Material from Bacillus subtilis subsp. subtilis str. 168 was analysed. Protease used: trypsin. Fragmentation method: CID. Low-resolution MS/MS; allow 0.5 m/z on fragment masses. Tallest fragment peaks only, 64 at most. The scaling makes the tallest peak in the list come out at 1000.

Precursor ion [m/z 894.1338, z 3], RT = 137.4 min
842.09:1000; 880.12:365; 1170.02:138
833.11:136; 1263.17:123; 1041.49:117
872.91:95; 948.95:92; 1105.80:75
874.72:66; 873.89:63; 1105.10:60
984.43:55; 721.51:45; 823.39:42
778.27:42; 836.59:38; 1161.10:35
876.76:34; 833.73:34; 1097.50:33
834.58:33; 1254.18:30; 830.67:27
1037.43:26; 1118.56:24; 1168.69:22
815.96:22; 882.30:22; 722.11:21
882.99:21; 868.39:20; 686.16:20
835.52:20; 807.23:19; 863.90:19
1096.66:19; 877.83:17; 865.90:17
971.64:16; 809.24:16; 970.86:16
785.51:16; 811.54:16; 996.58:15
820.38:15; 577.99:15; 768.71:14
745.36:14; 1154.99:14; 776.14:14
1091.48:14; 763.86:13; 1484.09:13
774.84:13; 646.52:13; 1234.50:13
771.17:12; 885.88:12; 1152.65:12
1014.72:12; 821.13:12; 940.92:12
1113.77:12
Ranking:
  [Carbamyl]-LGEEQNADILIATDPDADRLGIAVK, 0.75
Ion assignments: [(721.51, "y14++"), (778.27, "y15++"), (842.09, "y24+++"), (948.95, "y18++"), (1097.50, "b20++"), (1105.10, "y21++"), (1170.02, "y22++")]